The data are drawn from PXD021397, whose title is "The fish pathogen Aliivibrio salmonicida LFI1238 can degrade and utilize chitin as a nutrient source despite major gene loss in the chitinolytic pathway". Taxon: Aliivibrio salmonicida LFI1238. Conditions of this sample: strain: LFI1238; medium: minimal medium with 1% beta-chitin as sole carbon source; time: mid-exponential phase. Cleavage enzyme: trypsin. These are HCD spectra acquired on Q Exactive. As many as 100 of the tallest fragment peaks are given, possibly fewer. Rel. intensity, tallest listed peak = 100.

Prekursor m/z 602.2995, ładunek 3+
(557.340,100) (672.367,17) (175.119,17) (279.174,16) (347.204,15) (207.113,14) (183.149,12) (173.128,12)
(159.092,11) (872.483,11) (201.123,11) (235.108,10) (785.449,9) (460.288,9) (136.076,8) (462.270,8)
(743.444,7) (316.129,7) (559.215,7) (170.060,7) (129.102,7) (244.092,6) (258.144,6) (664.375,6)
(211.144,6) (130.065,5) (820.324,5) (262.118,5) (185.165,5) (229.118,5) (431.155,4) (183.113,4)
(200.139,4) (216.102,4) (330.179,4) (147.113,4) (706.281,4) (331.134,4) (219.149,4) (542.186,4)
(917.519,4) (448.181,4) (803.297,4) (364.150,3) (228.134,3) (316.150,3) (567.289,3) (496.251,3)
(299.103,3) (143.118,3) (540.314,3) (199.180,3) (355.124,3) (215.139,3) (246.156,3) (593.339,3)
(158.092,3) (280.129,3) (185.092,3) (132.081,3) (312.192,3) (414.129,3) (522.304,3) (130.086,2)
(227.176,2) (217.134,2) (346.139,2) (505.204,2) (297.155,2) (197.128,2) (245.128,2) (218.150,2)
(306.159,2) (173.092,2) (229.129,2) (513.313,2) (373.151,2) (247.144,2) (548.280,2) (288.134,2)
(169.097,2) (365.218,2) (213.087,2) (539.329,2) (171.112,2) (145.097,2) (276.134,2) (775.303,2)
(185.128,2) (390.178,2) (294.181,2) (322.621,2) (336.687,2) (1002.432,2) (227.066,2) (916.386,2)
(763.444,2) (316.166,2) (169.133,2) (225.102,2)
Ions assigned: y1 +R = 175.119 | y2 +A = 246.156 | y3 +T = 347.204 | y4 +I = 460.288 | y5 +P = 557.340 | y5^2 = 279.174 | y6 +D = 672.367 | y6^2 = 336.687 | y7 +L = 785.449 | y8 +S = 872.483 | b2 +WE = 316.129 | b3 +D = 431.155 | b4 +Q = 559.215 | b5 +F = 706.281 | b6 +N = 820.324 | y1-NH3 = 158.092 | y2-NH3 = 229.129 | y3-NH3 = 330.179 | y5-H2O = 539.329 | y5-NH3 = 540.314 | b4-NH3 = 542.186 | b6-NH3 = 803.297 | b7-NH3 = 916.386 | b8-H2O = 1002.432 | a2 = 288.134 | internal-TA-CO = 145.097 | internal-TA = 173.092 | internal-LS-CO = 173.128 | internal-LS-H2O = 183.113 | internal-PI-CO = 183.149 | internal-DP-CO = 185.092 | internal-IT-H2O = 197.128 | internal-NL-CO = 200.139 | internal-LS = 201.123 | internal-PI = 211.144 | internal-DP = 213.087 | internal-IT = 215.139 | internal-NL = 228.134 | internal-LD = 229.118 | internal-DQ = 244.092 | internal-FN = 262.118 | internal-QF = 276.134 | internal-PIT-H2O = 294.181 | internal-PIT = 312.192 | internal-SLD = 316.150 | internal-QFN = 390.178 | internal-DQFN = 505.204 | W immonium = 159.092
Peptide call: WEDQFNLSLDPITAR
Confidence: 99%
Modified residues: none
Calculated monoisotopic mass: 1803.8792 Da
Mass error: -1.4 ppm
Intensity explained: 66%
Measured neutral mass: 1803.877 Da